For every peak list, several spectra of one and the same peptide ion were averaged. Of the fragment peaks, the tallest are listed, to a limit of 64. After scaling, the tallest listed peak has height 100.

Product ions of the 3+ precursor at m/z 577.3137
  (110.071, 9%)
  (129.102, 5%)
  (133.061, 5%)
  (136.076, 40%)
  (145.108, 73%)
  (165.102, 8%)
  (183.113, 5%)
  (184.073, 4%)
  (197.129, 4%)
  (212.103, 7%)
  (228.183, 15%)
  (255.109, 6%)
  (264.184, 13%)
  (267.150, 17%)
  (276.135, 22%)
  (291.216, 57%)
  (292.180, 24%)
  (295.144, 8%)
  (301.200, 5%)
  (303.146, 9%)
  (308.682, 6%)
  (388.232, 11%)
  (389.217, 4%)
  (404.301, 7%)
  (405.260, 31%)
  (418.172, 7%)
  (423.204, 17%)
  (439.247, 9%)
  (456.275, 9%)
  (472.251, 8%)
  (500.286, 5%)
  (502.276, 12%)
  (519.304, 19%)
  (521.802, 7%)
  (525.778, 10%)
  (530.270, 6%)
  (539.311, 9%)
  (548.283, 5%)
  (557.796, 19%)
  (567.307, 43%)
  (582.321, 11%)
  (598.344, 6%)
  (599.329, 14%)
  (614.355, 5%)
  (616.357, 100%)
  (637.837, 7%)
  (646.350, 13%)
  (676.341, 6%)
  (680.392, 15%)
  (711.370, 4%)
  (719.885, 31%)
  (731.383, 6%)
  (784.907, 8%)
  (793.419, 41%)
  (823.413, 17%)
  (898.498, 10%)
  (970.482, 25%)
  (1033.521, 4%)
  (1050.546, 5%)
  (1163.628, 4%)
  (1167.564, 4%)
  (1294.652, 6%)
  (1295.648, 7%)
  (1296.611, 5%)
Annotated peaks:
- y1 +K(+144.10), 291.216
- y2 +N, 405.260
- y3 +N, 519.304
- y4 +P, 616.357
- y4^2, 308.682
- y5 +D, 731.383
- y7 +YR, 1050.546
- y7^2, 525.778
- y8 +I, 1163.628
- y8^2, 582.321
- y9^2 +Q, 646.350
- y10^2 +F, 719.885
- b1 +(+144.10)-F, 292.180
- b2 +F, 439.247
- b3 +Q, 567.307
- b4 +I, 680.392
- b6^2 +YR, 500.286
- b7^2 +D, 557.796
- y2-NH3, 388.232
- y3-NH3, 502.276
- y4-H2O, 598.344
- y4-NH3, 599.329
- y7-NH3, 1033.521
- y9-NH3^2, 637.837
- a1, 264.184
- a3, 539.311
- internal PN, 212.103
- internal FQ, 276.135
- internal FQI, 389.217
- internal IYRD, 548.283
- imm Y, 136.076
- whole tag, 145.108
Peptide call: (+144.10)-FFQIYRDPNNK(+144.10)
Reliability: 99%
Modified residues: an iTRAQ 4-plex tag on the N-terminus and an iTRAQ 4-plex tag on K11
Elemental formula: C75[13C]6H120N20[15N]2O20
Theoretical neutral mass: 1728.9191 Da
Explained intensity: 68%
Residues whose order the peaks leave open: Y5-R6

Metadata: Species of origin: Plasmodium falciparum. MS/MS fragmentation: HCD.